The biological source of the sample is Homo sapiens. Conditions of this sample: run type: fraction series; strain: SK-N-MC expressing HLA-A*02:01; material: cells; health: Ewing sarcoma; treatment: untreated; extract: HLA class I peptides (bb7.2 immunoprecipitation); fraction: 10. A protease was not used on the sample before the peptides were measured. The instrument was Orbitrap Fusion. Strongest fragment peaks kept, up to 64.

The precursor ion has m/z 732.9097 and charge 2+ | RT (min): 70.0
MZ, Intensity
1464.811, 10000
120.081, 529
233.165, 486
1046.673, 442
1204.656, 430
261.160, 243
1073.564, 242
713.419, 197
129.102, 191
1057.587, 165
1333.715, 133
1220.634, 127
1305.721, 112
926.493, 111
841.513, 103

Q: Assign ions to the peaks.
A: y6 at 713.419, y7 at 841.513, y9 at 1057.587, y10 at 1204.656, b2 at 261.160, b10 at 1220.634, b11 at 1333.715, a2 at 233.165, a11 at 1305.721, parent at 1464.811, immonium F at 120.081

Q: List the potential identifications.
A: FLFSEKPEKNLL
Match confidence: 99%

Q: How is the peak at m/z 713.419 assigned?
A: Assignment for m/z 713.419: y6, i.e. the last 6 residues (PEKNLL), charge 1+.

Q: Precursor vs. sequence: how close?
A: Calc. m/z 732.9085, error +1.7 ppm.

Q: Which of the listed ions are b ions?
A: b2, b10 and b11.